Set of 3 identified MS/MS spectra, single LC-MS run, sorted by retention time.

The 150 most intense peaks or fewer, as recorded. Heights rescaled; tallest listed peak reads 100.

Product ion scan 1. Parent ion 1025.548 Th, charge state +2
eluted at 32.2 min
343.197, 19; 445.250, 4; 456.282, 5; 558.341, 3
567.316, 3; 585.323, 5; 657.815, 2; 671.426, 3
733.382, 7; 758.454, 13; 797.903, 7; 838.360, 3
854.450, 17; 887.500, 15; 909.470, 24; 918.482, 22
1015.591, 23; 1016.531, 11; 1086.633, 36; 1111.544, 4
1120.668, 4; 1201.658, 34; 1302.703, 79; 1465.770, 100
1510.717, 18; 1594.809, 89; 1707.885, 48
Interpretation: TIQLEYTDAKESLLQAAR (secure, 99%)
PTMs: none; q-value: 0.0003
Peak labels:
445.250	y4
558.341	y5
671.426	y6
758.454	y7
887.500	y8
1015.591	y9
1086.633	y10
1201.658	y11
1302.703	y12
1465.770	y13
733.382	y13++
1594.809	y14
797.903	y14++
1707.885	y15
854.450	y15++
918.482	y16++
343.197	b3
456.282	b4
585.323	b5
909.470	y16-H2O++
567.316	b5-H2O
1016.531	precursor-H2O++

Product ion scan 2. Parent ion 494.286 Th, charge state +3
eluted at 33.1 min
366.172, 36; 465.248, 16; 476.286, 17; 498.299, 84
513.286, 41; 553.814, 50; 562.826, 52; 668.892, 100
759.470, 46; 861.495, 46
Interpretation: GSLVEHVKELLEK (probable, 90%)
PTMs: none; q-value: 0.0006
Peak labels:
759.470	y6
498.299	y8++
562.826	y9++
668.892	y11++
553.814	y9-H2O++
465.248	int(VEHV)

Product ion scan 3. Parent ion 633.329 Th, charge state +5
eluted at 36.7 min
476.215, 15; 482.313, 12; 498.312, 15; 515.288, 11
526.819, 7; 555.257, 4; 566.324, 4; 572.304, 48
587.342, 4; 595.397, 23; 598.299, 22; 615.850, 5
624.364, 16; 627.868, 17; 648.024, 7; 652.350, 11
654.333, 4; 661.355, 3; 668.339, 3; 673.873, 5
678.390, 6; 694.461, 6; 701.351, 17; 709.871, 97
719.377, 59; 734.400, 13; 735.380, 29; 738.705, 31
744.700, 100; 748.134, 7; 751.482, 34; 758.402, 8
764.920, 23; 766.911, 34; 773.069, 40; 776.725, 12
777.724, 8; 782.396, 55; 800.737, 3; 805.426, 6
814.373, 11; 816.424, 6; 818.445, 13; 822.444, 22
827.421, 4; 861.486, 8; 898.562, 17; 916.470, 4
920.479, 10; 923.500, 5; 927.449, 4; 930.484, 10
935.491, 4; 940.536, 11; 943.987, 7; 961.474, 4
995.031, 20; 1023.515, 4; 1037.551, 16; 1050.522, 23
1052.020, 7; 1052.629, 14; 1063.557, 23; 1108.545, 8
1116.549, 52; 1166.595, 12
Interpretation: RPVFSFWLNRDPKSEEGGEIVFGGVDPK (secure, 99%)
PTMs: none; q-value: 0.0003
Peak labels:
515.288	y5
572.304	y6
719.377	y7
818.445	y8
734.400	b6
920.479	b7
652.350	b10++
709.871	b11++
758.402	b12++
822.444	b13++
930.484	b15++
1023.515	b17++
1052.020	b18++
1116.549	b19++
744.700	b19+++
782.396	b20+++
935.491	b25+++

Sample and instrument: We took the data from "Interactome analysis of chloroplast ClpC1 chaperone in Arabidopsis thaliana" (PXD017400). Species: Arabidopsis thaliana. In vivo substrate trapping of the chloroplast chaperone CLPC1 in Arabidopsis thaliana. Rosette leaf extracts from plants expressing STREPII-tagged CLPC1 wild type or a Walker B trap mutant were affinity purified and analysed by gel-slice LC-MS/MS to find enriched interactors. Conditions of this sample: material: rosette leaf, StrepTactin affinity eluate. Digestion: trypsin. Acquired on Q Exactive.